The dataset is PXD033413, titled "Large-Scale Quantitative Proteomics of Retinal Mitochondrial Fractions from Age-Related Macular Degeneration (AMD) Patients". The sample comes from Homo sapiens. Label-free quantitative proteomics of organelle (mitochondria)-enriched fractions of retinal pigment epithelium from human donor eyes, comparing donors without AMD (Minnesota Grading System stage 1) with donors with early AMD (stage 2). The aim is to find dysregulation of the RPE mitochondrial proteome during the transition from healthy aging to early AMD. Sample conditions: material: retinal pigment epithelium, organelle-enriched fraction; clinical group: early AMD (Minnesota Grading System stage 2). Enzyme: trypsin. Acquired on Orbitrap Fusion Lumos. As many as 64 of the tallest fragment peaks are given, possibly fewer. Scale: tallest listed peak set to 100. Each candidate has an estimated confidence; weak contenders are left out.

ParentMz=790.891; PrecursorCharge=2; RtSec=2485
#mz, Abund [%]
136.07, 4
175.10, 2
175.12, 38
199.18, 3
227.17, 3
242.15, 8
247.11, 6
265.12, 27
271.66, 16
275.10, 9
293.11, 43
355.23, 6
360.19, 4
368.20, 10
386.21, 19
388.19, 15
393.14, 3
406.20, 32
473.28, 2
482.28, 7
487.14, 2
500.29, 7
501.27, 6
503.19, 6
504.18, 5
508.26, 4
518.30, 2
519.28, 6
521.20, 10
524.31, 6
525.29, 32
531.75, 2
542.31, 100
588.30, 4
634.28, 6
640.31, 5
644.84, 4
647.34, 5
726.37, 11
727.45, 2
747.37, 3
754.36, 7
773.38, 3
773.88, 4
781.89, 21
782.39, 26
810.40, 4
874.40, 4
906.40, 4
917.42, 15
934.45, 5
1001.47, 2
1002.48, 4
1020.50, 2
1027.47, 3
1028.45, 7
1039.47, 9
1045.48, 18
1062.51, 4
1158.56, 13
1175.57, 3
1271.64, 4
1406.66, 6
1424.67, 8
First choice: EYLLQYNDPNRR (firm)
Modified residues: none | Chemical formula: C69H105N21O22 | Monoisotopic mass: 1579.7743 Da | Share of listed intensity explained: 80% | From protein: NADH dehydrogenase [ubiquinone] 1 beta subcomplex subunit 4 (NDUFB4, O95168) | Location: 46-57 | Species: Homo sapiens | Measured neutral mass: 1579.767 Da | Order not shown by the fragments: N7-D8, P9-R11
Peak labels:
- 175.12: y1
- 542.31: y4
- 934.45: y7
- 1062.51: y8
- 531.75: y8(2+)
- 1175.57: y9
- 588.30: y9(2+)
- 644.84: y10(2+)
- 726.37: y11(2+)
- 293.11: b2
- 406.20: b3
- 519.28: b4
- 647.34: b5
- 810.40: b6
- 1039.47: b8
- 1406.66: b11
- 524.31: y4-H2O
- 525.29: y4-NH3
- 640.31: y5-NH3
- 754.36: y6-NH3
- 917.42: y7-NH3
- 1045.48: y8-NH3
- 1158.56: y9-NH3
- 1271.64: y10-NH3
- 275.10: b2-H2O
- 388.19: b3-H2O
- 501.27: b4-H2O
- 265.12: a2
- 781.89: precursor-H2O(2+)
- 782.39: precursor-NH3(2+)
- 199.18: internal LL-CO
- 227.17: internal LL
- 242.15: internal LQ
- 355.23: internal LLQ
- 368.20: internal PNR
- 393.14: internal YND
- 518.30: internal YLLQ
- 521.20: internal QYND
- 136.07: immonium Y